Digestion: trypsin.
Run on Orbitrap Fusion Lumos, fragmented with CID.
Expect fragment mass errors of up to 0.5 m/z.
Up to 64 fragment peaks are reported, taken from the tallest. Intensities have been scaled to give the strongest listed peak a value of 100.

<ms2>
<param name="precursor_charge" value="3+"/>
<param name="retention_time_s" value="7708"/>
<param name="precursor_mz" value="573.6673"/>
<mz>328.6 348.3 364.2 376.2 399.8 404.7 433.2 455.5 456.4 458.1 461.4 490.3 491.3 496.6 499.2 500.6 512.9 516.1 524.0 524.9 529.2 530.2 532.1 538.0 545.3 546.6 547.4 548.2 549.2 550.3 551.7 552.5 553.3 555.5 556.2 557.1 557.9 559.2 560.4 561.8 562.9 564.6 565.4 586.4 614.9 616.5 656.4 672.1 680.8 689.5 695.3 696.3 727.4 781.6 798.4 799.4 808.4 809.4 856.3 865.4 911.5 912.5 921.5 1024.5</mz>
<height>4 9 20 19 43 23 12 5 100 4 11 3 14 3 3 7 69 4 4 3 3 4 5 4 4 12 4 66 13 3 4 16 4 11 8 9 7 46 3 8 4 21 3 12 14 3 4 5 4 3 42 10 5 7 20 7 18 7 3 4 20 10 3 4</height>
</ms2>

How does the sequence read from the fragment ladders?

With a charge of 3+, the precursor at m/z 573.6673 amounts to 1717.980 Da as a neutral molecule.

y-ion series, C-terminus onward, starting at 19.018 (water plus a proton):
y1 376.2: +357.2 = K(+229.16)
y2 491.3: +115.1 = D
y3 548.2: +56.9 = G
y4 695.3: +147.1 = a gap consistent with F, or M(+15.99)
y5 808.4: +113.1 = L/I
y6 921.5: +113.1 = L/I
Gap from the last y ion to MH+: 797.5 = a gap (residues unknown)

Take a proton (1.007) as the start and read the b series from the N-terminus:
b? 656.4: +655.4 = a gap (residues unknown)
b? 727.4: +71.0 = A
b? 798.4: +71.0 = A
b? 911.5: +113.1 = L/I
b? 1024.5: +113.0 = L/I

Partial sequence: <gap 655.4>AALL<gap 147.1>GDK(+229.16). Leu and Ile weigh the same, so both are written L.

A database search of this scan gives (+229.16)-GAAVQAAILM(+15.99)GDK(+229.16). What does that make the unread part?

(+229.16)-GAAVQ accounts for the 655.4 gap (calc. 655.386).
M(+15.99) accounts for the 147.1 gap (calc. 147.035).
The peptide's calculated mass is 1717.980 Da.

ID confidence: 0.99
Identified fragments:
456.4 → b8(2+)
512.9 → b9(2+)
548.2 → y3
399.8 → b7(2+)
695.3 → y4
404.7 → y5(2+)
798.4 → b7
364.2 → b6(2+)
911.5 → b8
376.2 → y1
808.4 → y5
491.3 → y2
614.9 → b11(2+)
549.2 → y3 M+1
586.4 → b10(2+)
461.4 → y6(2+)
696.3 → y4 M+1
912.5 → b8 M+1
348.3 → y4(2+)
799.4 → b7 M+1
809.4 → y5 M+1
727.4 → b6
1024.5 → b9
656.4 → b5
530.2 → y3-H2O
921.5 → y6